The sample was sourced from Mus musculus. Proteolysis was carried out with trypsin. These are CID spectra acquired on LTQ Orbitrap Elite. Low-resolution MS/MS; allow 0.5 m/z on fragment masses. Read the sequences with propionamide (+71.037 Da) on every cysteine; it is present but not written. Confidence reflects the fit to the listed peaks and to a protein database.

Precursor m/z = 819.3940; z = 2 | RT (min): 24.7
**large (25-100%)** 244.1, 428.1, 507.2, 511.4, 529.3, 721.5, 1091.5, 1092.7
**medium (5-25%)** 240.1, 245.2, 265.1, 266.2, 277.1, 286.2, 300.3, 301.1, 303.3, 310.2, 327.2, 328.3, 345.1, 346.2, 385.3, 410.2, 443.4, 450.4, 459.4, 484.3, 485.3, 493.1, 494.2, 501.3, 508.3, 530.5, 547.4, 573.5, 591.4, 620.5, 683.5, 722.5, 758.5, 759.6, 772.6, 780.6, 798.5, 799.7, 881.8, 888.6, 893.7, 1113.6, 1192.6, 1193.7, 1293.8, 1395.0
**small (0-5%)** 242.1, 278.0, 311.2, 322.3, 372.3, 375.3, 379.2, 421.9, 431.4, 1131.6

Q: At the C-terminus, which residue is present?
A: Arginine, i.e. R.

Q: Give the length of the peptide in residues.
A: The peptide is 15 residues long.

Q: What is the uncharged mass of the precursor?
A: Take the m/z, subtract 1.00728, multiply what remains by 2, and you get 1636.773 Da.

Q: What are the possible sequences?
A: DQTTTPTATTIGM[Oxidation]QR (prob. 99%)

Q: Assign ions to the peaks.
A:
303.3 y2
450.4 y3
507.2 y4
620.5 y5
721.5 y6
893.7 y8
1091.5 y10
1192.6 y11
1293.8 y12
244.1 b2
345.1 b3
547.4 b5
1131.6 b11
286.2 y2-17
327.2 b3-18
428.1 b4-18
529.3 b5-18
798.5 b8-18
1113.6 b11-18
508.3 y4 M+1
722.5 y6 M+1
799.7 b8-18 M+1
1092.7 y10 M+1
1193.7 y11 M+1

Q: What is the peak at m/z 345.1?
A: m/z 345.1 corresponds to b3, i.e. the first 3 residues (DQT), charge 1+.

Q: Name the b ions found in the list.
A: b2, b3, b5 and b11.

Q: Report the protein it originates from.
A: Protein MENT (Ment, Q569E4), residues 25 to 39 (other genes whose proteins hold it: 1).